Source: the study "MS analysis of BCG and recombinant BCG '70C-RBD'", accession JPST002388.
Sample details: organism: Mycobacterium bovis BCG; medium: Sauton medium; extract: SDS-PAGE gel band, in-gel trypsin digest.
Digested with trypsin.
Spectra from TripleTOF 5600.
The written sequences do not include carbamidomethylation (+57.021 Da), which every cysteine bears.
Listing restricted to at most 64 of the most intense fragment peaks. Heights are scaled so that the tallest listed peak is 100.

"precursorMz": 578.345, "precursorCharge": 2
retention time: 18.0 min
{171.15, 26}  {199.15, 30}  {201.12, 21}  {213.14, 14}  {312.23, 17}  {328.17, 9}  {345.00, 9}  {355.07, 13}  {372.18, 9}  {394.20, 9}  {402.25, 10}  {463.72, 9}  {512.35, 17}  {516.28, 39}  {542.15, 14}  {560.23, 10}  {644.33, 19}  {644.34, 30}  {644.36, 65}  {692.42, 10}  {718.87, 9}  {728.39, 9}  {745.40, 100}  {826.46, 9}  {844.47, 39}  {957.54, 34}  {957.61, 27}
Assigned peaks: a2 (171.15), b2 (199.15), b3 (312.23), y4 (402.25), b5 (512.35), y6 (516.28), y8 (644.34), y9 (745.40), y10-18 (826.46), y10 (844.47), y11 (957.54)
Best match: VVIVTGAGGGIGR
Probability correct: 0.90
Could also be: VIVVTGAGGGLGR - 0.10
Another sequence also explains some of the peaks.
Monoisotopic mass: 1154.6772 Da; Bonds covered: 6 of 12; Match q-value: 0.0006; Residues the ladder does not order: G6-A7, G10-R13